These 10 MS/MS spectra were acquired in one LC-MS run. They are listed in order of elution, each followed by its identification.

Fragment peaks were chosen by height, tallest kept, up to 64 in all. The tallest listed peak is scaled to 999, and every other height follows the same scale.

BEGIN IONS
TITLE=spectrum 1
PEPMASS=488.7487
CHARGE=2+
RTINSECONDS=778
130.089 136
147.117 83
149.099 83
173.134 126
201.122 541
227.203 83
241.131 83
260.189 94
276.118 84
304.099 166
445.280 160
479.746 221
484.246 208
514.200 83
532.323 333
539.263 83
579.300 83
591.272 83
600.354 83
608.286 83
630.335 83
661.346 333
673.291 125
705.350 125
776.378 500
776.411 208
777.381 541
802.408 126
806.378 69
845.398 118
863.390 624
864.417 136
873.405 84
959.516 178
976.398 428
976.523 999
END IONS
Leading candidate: LSDESGQLK
Estimated confidence: 0.99
Precursor error: -4.5 ppm
Explained intensity: 44%
Measured neutral mass: 975.483 Da
Ion assignments: y1 +K 147.117, y2 +L 260.189, y4 +GQ 445.280, y5 +S 532.323, y6 +E 661.346, y7 +D 776.378, y8 +S 863.390, b2 +LS 201.122, y1-17 130.089, y8-18 845.398, b5-18 514.200, a2 173.134, p-18^2+ 479.746

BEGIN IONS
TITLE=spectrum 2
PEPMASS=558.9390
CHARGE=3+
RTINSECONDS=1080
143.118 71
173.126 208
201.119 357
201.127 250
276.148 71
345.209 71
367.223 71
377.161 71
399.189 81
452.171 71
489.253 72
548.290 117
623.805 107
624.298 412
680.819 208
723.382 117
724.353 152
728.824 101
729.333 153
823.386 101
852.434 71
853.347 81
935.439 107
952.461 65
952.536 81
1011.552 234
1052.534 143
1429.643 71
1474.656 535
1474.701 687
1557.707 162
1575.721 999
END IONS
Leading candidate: VTNNGHTVEVSFNEK
Estimated confidence: 0.99
Precursor error: -3.4 ppm
Explained intensity: 67%
Protein: Carbonic anhydrase 6 (T265_11881, A0A074YXB9)
Location: 83-97
Species: Opisthorchis viverrini
Measured neutral mass: 1673.795 Da
Ion assignments: y2 +EK 276.148, y5 +SFN 624.298, y6 +V 723.382, y7 +E 852.434, y9 +TV 1052.534, y11^2+ +GH 623.805, y12^2+ +N 680.819, y13 +N 1474.701, y14 +T 1575.721, b2 +VT 201.127, b7 724.353, b8 +V 823.386, b9 +E 952.461, y13-18^2+ 728.824, y13-17^2+ 729.333, y14-18 1557.707, b9-17 935.439, a2 173.126

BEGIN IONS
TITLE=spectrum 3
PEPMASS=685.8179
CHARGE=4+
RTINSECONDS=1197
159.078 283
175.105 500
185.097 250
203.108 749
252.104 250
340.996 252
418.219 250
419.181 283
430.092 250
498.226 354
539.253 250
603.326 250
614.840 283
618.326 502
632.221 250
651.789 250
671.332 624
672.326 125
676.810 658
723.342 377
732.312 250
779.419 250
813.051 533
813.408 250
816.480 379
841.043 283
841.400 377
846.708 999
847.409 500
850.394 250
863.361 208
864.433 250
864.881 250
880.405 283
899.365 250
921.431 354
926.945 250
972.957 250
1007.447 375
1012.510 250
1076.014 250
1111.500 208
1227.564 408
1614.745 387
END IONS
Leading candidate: TTTGDNHATINC[Carbamidomethyl]QVC[Carbamidomethyl]NHVVSIENR
Estimated confidence: 0.99
Precursor error: -1.0 ppm
Explained intensity: 52%
Protein: Phosphatidylinositol-4,5-bisphosphate 4-phosphatase (T265_09562, A0A074Z9S0)
Location: 42-65
Species: Opisthorchis viverrini
Measured neutral mass: 2739.242 Da
Ion assignments: y3 +ENR 418.219, y5 +SI 618.326, y7 +VV 816.480, y10 +C[Carbamidomethyl]NH 1227.564, y13 +C[Carbamidomethyl]QV 1614.745, y14^2+ +N 864.881, y15^2+ +I 921.431, y17^2+ +AT 1007.447, y18^2+ +H 1076.014, y21^3+ +GDN 813.051, y22^3+ +T 846.708, y23^3+ +T 880.405, b2 +TT 203.108, b9 899.365, b10 +I 1012.510, b2-18 185.097, b10-17^2+ 498.226, a2 175.105, internal TG 159.078, internal NH 252.104

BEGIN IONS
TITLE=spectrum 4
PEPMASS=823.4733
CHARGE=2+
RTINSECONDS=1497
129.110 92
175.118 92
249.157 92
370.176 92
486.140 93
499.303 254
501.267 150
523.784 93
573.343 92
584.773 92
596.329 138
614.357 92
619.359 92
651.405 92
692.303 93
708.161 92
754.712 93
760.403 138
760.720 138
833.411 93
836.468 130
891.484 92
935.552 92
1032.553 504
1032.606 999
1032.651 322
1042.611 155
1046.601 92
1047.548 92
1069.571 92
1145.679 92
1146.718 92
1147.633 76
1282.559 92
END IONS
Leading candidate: LSGSGVIPVSLHPGAVR
Estimated confidence: 0.90
Precursor error: +0.6 ppm
Explained intensity: 45%
Protein: Oxidoreductase, short chain dehydrogenase/reductase family protein (X801_05569, A0A1S8WW40)
Location: 231-247
Species: Opisthorchis viverrini
Measured neutral mass: 1644.932 Da
Ion assignments: y1 +R 175.118, y5 499.303, y8 +SLH 836.468, y9 +V 935.552, y10 +P 1032.606, y11 +I 1145.679, y11^2+ 573.343, y13^2+ +GV 651.405, b6 501.267, b7 +I 614.357, b12 1147.633, b7-18 596.329

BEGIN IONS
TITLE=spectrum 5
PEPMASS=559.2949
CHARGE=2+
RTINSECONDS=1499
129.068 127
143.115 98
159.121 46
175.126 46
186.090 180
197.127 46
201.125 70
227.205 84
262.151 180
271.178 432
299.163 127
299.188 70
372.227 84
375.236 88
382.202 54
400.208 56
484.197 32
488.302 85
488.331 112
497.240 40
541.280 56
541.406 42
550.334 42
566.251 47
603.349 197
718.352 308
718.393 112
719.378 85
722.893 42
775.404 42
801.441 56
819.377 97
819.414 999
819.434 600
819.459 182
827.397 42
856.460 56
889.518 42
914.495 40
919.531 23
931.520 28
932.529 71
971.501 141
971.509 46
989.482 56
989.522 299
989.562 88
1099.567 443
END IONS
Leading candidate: GAGLTDDLLSR
Estimated confidence: 0.99
Precursor error: -2.0 ppm
Explained intensity: 55%
Measured neutral mass: 1116.575 Da
Ion assignments: y1 +R 175.126, y2 +S 262.151, y3 +L 375.236, y4 +L 488.331, y5 +D 603.349, y6 +D 718.393, y7 +T 819.414, y8 +L 932.529, y9 +G 989.522, b2 +GA 129.068, b3 +G 186.090, b4 +L 299.163, b5 +T 400.208, b9 856.460, y7-18 801.441, y8-18 914.495, y9-18 971.509, b5-18 382.202, b6-18 497.240, a4 271.178, a5 372.227, internal LS 201.125

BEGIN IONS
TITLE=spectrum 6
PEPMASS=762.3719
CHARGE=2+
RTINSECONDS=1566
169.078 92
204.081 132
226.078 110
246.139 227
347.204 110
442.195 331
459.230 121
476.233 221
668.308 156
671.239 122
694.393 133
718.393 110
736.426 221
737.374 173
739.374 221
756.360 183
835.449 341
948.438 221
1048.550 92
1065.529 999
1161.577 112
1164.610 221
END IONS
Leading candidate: SGTNVDDVFIETAR
Estimated confidence: 0.90
Precursor error: +1.9 ppm
Explained intensity: 60%
Protein: Ras family protein (T265_12666, A0A075A1K0)
Location: 159-172
Species: Opisthorchis viverrini
Measured neutral mass: 1522.729 Da
Ion assignments: y3 +TAR 347.204, y4 +E 476.233, y6 +FI 736.426, y7 +V 835.449, y9 +DD 1065.529, y10 +V 1164.610, b5 459.230, y6-18 718.393, b5-17 442.195, b7-18 671.239

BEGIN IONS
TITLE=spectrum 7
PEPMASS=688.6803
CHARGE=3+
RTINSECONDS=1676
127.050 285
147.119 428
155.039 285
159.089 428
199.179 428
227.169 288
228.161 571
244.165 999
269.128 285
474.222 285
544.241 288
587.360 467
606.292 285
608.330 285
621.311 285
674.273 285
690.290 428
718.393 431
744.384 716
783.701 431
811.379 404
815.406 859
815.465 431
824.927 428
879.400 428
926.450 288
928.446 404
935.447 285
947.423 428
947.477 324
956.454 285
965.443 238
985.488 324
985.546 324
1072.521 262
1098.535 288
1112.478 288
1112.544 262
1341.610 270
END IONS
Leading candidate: GNPSSTYATLSGLADNTAVPK
Estimated confidence: 0.90
Precursor error: +0.9 ppm
Explained intensity: 32%
Protein: Gamma-soluble NSF attachment protein (T265_07569, A0A074ZGP8)
Location: 186-206
Species: Opisthorchis viverrini
Measured neutral mass: 2063.019 Da
Ion assignments: y2 +PK 244.165, y7 744.384, y8 +A 815.406, y10 +GL 985.546, y11 +S 1072.521, b3 +GNP 269.128, b6 +SST 544.241, b9 +YAT 879.400, b2-17 155.039, b7-17 690.290

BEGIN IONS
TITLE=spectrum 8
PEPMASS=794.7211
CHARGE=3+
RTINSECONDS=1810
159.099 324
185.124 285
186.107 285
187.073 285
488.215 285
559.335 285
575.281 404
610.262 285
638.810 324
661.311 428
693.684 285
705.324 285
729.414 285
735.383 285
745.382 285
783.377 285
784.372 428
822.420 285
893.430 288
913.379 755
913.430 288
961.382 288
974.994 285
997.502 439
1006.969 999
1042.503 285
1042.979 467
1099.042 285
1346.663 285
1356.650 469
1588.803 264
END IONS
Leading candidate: GQLAGELAEKTEELEGSAQM[Oxidation]FK
Estimated confidence: 0.90
Precursor error: -0.2 ppm
Explained intensity: 34%
Measured neutral mass: 2381.141 Da
Ion assignments: y7 784.372, y8 +E 913.430, y18^2+ 1006.969, y19^2+ +A 1042.503, y20^2+ +L 1099.042, b10 997.502, b13 +TEE 1356.650, b14^2+ +L 735.383, y18-64^2+ 974.994

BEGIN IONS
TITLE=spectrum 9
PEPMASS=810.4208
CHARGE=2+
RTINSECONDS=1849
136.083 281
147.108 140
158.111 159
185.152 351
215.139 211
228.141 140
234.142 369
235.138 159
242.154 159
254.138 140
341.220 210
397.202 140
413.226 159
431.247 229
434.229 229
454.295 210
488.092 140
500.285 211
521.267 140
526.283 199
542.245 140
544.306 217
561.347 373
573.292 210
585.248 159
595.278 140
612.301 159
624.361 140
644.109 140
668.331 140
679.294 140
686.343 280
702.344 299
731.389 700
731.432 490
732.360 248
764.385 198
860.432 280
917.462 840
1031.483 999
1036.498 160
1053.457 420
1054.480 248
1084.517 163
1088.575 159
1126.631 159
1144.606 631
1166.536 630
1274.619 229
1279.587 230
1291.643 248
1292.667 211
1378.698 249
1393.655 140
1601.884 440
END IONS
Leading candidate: GLASFLNGEPLSEASK
Estimated confidence: 0.99
Precursor error: +4.2 ppm
Explained intensity: 40%
Protein: Amidase (X801_01504, A0A1S8X833)
Location: 360-375
Species: Opisthorchis viverrini
Measured neutral mass: 1618.827 Da
Ion assignments: y1 +K 147.108, y2 +S 234.142, y4 +EA 434.229, y5 +S 521.267, y7 +PL 731.389, y8 +E 860.432, y9 +G 917.462, y10 +N 1031.483, y11 +L 1144.606, y12 +F 1291.643, y13 +S 1378.698, b3 +GLA 242.154, y12-17 1274.619, b7-17 686.343, internal GEPL 397.202, y12 iso1 1292.667

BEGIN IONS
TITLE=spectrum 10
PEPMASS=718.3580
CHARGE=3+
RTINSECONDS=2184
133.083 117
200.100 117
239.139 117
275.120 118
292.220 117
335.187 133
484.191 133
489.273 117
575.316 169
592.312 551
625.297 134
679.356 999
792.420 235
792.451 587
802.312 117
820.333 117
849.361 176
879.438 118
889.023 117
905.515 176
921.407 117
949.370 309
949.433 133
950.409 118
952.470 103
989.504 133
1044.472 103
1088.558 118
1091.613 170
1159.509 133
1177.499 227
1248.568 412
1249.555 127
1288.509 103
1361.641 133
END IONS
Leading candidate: EAQAYQEEIDALISGSLTSK
Estimated confidence: 0.90
Precursor error: -0.6 ppm
Explained intensity: 66%
Protein: Vacuolar protein-sorting-associated protein 36 (T265_01698, A0A074ZXW0)
Location: 133-152
Species: Opisthorchis viverrini
Measured neutral mass: 2152.052 Da
Ion assignments: y3 +TSK 335.187, y6 +GSL 592.312, y7 +S 679.356, y8 +I 792.451, y9 +L 905.515, y11 +DA 1091.613, b7 820.333, b8 +E 949.370, b10 +ID 1177.499, b11 +A 1248.568, b12 +L 1361.641, y6-17 575.316, b7-18 802.312, b9-18 1044.472, b10-18 1159.509, internal AQ 200.100, b11 iso1 1249.555

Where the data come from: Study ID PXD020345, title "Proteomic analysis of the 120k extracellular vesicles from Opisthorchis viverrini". The sample material stems from Opisthorchis viverrini. The study characterises the proteome of purified 120k extracellular vesicles secreted by adult Opisthorchis viverrini liver flukes. The vesicles were split by sequential extraction into surface peptides released by trypsin shaving, intravesicular cargo proteins and membrane proteins. Cargo and membrane proteins were each run on a gel and cut into five slices. Vesicles from adult fluke culture medium purified by ultracentrifugation and an iodixanol gradient; trypsin shaving, sonication cargo release, Triton/SDS membrane solubilisation; in-gel digestion (5 slices); Eksigent nanoLC C18, TripleTOF 6600, positive mode, information-dependent acquisition. The sample: material: 120k extracellular vesicles from adult worm excretory/secretory products; medium: RPMI 1640 with 1% glucose; extract: intravesicular cargo proteins (sonication release); fraction: gel slice 4. The peptides result from digestion with trypsin. Instrument = TripleTOF 6600.